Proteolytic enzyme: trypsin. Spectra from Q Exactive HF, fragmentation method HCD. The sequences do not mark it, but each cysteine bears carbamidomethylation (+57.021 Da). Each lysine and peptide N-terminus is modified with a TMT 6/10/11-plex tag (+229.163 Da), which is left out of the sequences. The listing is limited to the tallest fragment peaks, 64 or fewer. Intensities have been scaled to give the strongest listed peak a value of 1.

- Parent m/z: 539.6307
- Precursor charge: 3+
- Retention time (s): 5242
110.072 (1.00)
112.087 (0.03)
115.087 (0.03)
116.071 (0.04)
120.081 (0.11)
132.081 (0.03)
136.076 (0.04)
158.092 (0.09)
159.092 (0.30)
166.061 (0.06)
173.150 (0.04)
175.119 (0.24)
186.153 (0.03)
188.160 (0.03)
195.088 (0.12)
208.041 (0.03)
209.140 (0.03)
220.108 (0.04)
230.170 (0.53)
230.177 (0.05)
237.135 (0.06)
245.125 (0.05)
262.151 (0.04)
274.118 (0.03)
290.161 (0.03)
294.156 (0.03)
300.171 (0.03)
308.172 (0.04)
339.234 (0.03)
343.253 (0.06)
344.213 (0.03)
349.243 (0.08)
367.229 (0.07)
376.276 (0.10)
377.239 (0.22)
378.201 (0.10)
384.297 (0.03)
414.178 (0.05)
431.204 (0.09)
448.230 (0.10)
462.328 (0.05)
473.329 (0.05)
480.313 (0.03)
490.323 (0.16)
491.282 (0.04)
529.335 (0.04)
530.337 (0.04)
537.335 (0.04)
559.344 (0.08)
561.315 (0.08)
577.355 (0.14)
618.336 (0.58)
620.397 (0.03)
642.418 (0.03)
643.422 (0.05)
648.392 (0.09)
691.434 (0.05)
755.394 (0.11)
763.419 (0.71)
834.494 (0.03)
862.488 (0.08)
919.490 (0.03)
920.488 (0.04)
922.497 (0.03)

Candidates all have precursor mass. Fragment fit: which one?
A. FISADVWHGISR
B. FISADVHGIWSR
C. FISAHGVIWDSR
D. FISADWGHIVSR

FISADVHGIWSR, listed as B. The number of matched b and y ions is 10 for A, 13 for B, 6 for C and 7 for D.

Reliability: almost certain
Ion assignments:
  110.07 imm(H)
  112.09 imm(R-NH3)
  120.08 imm(F)
  158.09 y1-NH3
  159.09 imm(W)
  175.12 y1
  195.09 int HG
  209.14 int VH-CO
  230.17 whole tag
  237.14 int VH
  245.13 y2-NH3
  262.15 y2
  274.12 int WS
  294.16 int VHG
  300.17 int IW
  308.17 int HGI
  349.24 a1
  377.24 b1
  378.20 y6++
  431.20 y3-NH3
  448.23 y3
  462.33 a2
  490.32 b2
  559.34 b3-H2O
  561.32 y4
  577.36 b3
  618.34 y5
  620.40 a4
  648.39 b4
  755.39 y6
  763.42 b5
  834.49 a6
  862.49 b6